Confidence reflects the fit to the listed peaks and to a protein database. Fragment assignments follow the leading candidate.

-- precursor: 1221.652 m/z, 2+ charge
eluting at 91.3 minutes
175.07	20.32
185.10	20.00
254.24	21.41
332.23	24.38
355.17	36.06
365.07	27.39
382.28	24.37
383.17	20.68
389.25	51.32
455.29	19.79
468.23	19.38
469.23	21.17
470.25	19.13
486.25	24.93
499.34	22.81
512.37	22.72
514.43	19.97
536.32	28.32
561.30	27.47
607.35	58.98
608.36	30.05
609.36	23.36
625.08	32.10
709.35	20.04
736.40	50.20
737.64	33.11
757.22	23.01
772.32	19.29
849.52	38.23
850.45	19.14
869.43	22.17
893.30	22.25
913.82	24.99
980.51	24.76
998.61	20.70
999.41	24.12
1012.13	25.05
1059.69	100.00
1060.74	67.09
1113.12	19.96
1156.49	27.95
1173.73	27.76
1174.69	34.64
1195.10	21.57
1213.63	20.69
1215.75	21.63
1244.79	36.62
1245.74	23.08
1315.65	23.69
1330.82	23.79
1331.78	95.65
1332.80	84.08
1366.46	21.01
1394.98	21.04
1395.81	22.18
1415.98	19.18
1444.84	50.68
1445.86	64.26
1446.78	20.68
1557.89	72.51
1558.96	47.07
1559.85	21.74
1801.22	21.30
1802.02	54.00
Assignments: 332.23 y3 +NAK; 389.25 y4 +G; 536.32 y5 +F; 607.35 y6 +A; 736.40 y7 +E; 849.52 y8 +L; 1059.69 y10 +PL; 1173.73 y11 +N; 1244.79 y12 +A; 1331.78 y13 +S; 1444.84 y14 +I; 1557.89 y15 +I; 998.61 b9; 382.28 b4-H2O; 980.51 b9-H2O; 608.36 y6 13C; 850.45 y8 13C; 1060.74 y10 13C; 1245.74 y12 13C; 1332.80 y13 13C; 1558.96 y15 13C
Peptide call: IQGTLEDQIISANPLLEAFGNAK
Certainty: almost certain
Molecular formula: C108H176N28O36; Calculated mass: 2441.2802 Da; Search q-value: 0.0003; Protein match: Myosin-2 (MYH2, Q9UKX2); Residues: 215-237; Measured neutral mass: 2441.289 Da

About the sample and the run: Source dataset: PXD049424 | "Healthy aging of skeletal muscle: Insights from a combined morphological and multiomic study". Sample origin: Homo sapiens. Conditions of this sample: material: skeletal muscle biopsy; clinical group: healthy (no neuromuscular disorder); extract: whole tissue protein lysate, tryptic digest. The peptides come from proteins digested with trypsin. Spectra from Orbitrap Fusion Lumos, fragmentation method HCD. Expect fragment mass errors of up to 0.5 m/z.